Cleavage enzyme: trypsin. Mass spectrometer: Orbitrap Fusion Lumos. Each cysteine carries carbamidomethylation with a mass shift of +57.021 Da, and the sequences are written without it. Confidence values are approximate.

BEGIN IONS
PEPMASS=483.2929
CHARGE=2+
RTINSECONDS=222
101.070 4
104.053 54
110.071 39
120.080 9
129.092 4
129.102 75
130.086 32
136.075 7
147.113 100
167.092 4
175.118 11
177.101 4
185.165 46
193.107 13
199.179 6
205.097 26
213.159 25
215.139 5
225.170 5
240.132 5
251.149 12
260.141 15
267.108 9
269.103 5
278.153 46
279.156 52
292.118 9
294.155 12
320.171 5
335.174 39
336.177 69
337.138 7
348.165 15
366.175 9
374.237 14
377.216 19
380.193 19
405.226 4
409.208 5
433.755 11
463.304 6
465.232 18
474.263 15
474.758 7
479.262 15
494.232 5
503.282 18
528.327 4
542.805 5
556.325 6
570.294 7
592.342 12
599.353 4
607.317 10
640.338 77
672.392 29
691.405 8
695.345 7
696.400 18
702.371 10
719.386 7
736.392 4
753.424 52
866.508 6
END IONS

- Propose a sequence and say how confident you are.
    VIIHEVQK (almost certain)

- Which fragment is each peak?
  Q immonium 101.070
H immonium 110.071
y1-H2O 129.102
y1-NH3 130.086
y1 147.113
a2 185.165
b2 213.159
internal-HEV-H2O 348.165
internal-HEV 366.175
y3 374.237
y6²⁺ 377.216
internal-IHE 380.193
y7²⁺ 433.755
b4 463.304
internal-IHEV 479.262
internal-HEVQ 494.232
y4 503.282
b5 592.342
y5 640.338
b6 691.405
y6-NH3 736.392
y6 753.424
y7 866.508